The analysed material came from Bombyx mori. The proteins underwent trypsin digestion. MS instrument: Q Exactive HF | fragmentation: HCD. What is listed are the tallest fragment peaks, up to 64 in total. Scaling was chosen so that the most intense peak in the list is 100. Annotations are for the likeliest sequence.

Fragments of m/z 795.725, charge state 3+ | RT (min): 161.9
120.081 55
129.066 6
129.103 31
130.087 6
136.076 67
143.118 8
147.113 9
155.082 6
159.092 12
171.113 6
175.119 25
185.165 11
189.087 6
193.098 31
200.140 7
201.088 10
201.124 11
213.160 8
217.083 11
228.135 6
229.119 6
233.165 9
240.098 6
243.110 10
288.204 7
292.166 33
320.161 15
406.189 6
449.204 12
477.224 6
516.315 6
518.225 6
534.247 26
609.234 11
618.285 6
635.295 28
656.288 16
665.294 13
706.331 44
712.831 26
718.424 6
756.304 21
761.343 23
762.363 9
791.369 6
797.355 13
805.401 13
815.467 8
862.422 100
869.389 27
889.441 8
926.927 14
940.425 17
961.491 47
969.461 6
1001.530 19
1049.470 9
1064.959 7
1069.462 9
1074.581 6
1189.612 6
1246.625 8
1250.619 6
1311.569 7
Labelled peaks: y1 +R (175.119), y3 +AC[Carbamidomethyl] (406.189), y4 +A (477.224), y5 +G (534.247), y6 +T (635.295), y7 +A (706.331), y8 +V (805.401), y9 +G (862.422), y10 +V (961.491), y11 +L (1074.581), b2 +[Carbamidomethyl]-YV (320.161), b3 +E (449.204), b4 +C[Carbamidomethyl] (609.234), b5 +F (756.304), b6 +I (869.389), b7 +A (940.425), b8 +E (1069.462), b10 +QN (1311.569), a1 (193.098), a2 (292.166), int. GA (129.066), int. VA-CO (143.118), int. VA (171.113), int. LV-CO (185.165), int. NL-CO (200.140), int. AE (201.088), int. VE-CO (201.124), int. LV (213.160), int. NL (228.135), int. VE (229.119), int. QN (243.110), immonium F (120.081), immonium Y (136.076)
Candidate: [Carbamidomethyl]-YVEC[Carbamidomethyl]FIAEQNLVGVATGAAC[Carbamidomethyl]R
Estimated confidence: 65%
Competing matches: none
Measured neutral mass: 2384.153 Da